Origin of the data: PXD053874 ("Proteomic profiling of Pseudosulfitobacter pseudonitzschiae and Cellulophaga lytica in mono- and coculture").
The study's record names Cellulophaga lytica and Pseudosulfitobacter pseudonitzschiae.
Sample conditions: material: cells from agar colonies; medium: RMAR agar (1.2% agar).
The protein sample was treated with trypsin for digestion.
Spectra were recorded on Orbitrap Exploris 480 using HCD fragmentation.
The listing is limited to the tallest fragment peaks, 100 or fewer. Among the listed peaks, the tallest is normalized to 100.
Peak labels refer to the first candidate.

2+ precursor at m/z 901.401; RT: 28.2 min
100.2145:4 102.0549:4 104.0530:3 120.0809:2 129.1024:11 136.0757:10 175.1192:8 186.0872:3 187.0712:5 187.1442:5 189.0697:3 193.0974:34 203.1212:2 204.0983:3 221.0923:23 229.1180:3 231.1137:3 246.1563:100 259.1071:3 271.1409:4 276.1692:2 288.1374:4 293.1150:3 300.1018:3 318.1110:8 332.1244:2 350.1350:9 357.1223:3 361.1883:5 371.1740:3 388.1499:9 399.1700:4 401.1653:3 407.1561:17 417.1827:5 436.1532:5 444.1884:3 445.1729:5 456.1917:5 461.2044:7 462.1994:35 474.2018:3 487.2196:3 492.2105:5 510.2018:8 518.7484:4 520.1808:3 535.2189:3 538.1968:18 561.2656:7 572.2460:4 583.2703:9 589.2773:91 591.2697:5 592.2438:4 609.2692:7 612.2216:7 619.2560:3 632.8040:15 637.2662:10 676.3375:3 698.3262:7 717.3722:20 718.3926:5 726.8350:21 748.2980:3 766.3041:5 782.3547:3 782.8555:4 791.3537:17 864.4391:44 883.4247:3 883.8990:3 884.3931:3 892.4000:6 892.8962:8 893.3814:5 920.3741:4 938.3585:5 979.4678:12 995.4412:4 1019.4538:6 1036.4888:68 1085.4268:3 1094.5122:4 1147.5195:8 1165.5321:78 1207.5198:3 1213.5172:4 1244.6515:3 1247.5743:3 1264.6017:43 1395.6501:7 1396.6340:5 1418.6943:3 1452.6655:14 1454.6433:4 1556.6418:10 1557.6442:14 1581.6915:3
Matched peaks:
102.0549	imm(E)
104.0530	imm(M)
120.0809	imm(F)
136.0757	imm(Y)
175.1192	y1
187.0712	internal EG
189.0697	internal GM
193.0974	a2
221.0923	b2
229.1180	internal VE
246.1563	y2
276.1692	internal FK
288.1374	internal GMV
293.1150	internal YE
300.1018	internal EGM-H2O
318.1110	internal EGM
332.1244	b3-H2O
350.1350	b3
401.1653	internal VEGD
407.1561	b4
417.1827	internal EGMV
510.2018	a5
518.7484	y9 2+
538.1968	b5
572.2460	y5-NH3
583.2703	y10 2+
589.2773	y5
609.2692	a6
619.2560	b6-H2O
632.8040	y11 2+
637.2662	b6
698.3262	y12 2+
717.3722	y6
726.8350	y13 2+
748.2980	b7-H2O
766.3041	b7
782.3547	y14-H2O 2+
782.8555	y14-H2O 2+ isotope
791.3537	y14 2+
864.4391	y7
892.4000	prec-H2O 2+
892.8962	prec-H2O 2+ isotope
938.3585	b9
979.4678	y8
1019.4538	y9-NH3
1036.4888	y9
1085.4268	b10
1147.5195	y10-H2O
1165.5321	y10
1213.5172	b11
1247.5743	y11-NH3
1264.6017	y11
1395.6501	y12
1452.6655	y13
1556.6418	b14
1557.6442	b14 isotope
1581.6915	y14
First choice: GYEGMVEGDFKPMDAR
Match probability: 99%
PTMs: none
Intensity explained: 80%
Bond coverage: 12 of 15
Source protein: ATP-dependent 6-phosphofructokinase (pfkA, F0RIS0)
Measured neutral mass: 1800.787 Da